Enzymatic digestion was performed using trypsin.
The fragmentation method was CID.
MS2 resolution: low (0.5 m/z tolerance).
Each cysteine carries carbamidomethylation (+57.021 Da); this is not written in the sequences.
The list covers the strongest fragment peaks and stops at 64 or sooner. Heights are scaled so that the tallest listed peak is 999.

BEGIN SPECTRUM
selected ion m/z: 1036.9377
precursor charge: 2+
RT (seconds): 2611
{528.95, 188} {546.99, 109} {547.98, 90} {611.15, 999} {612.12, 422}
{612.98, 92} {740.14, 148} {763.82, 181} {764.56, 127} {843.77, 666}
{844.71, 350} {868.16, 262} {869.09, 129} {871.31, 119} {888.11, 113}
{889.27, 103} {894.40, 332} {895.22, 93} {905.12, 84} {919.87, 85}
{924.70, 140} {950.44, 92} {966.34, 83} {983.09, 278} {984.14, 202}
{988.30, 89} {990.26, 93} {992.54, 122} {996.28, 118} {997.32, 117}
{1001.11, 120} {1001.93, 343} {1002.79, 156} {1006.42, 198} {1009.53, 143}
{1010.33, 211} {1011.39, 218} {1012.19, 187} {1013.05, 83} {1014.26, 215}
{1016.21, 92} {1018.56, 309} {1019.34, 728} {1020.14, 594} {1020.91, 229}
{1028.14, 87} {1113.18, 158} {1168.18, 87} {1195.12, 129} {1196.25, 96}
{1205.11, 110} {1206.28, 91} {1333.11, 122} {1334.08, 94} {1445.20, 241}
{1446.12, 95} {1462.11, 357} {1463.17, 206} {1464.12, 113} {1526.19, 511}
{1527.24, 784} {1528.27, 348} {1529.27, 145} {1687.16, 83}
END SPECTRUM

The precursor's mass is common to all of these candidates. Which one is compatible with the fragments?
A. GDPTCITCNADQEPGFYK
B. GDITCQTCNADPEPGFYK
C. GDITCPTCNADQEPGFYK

Answer: C, GDITCPTCNADQEPGFYK. Matched b and y fragment ions: 11 for A, 11 for B and 17 for C.

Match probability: 0.99
Assigned peaks:
528.95	b5-H2O+
546.99	b5+
611.15	y5+
612.12	y5+ iso1
740.14	y6+
763.82	y13++
843.77	y14++
868.16	y7+
869.09	y7+ iso1
894.40	y15++
905.12	b8+
983.09	y8+
984.14	y8+ iso1
1001.11	b9-H2O+
1019.34	b9+
1168.18	y10+
1205.11	b11+
1206.28	b11+ iso1
1333.11	b12+
1334.08	b12+ iso1
1445.20	b13-NH3+
1446.12	b13-NH3+ iso1
1462.11	b13+
1463.17	b13+ iso1
1526.19	y13+